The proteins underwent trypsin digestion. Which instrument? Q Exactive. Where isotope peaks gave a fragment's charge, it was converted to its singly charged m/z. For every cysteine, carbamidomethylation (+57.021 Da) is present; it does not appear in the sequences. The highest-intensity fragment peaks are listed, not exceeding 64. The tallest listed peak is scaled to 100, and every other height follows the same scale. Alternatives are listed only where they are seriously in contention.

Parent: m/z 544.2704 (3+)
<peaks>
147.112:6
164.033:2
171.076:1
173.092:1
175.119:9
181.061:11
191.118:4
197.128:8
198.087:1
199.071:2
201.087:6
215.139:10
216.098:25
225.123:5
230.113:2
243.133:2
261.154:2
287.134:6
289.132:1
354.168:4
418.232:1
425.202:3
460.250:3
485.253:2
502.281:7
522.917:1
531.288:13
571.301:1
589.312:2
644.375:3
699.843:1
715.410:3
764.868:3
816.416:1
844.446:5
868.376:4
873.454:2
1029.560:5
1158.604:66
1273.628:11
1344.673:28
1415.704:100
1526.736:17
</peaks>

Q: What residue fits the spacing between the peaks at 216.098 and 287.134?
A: Gap: 71.036 | Match: alanine (A) | Residue mass: 71.037

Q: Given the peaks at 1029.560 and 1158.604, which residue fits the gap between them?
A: Subtraction gives 129.044, which matches the residue mass of glutamate (E) (129.043).

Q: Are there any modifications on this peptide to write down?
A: Negative.

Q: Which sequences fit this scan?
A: {"SQAADERGNLSPVMR": "99%"}

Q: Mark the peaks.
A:
y1+ 175.119
y4+ 502.281
y5+ 589.312
y8+ 873.454
y9+ 1029.560
y10+ 1158.604
y11+ 1273.628
y12+ 1344.673
y13+ 1415.704
b2+ 216.098
b3+ 287.134
y2-NH3+ 289.132
y4-NH3+ 485.253
y4-NH3++ 243.133
y5-H2O+ 571.301
y13-NH3++ 699.843
y14-NH3+ 1526.736
b2-H2O+ 198.087
b2-NH3+ 199.071
int PV 197.128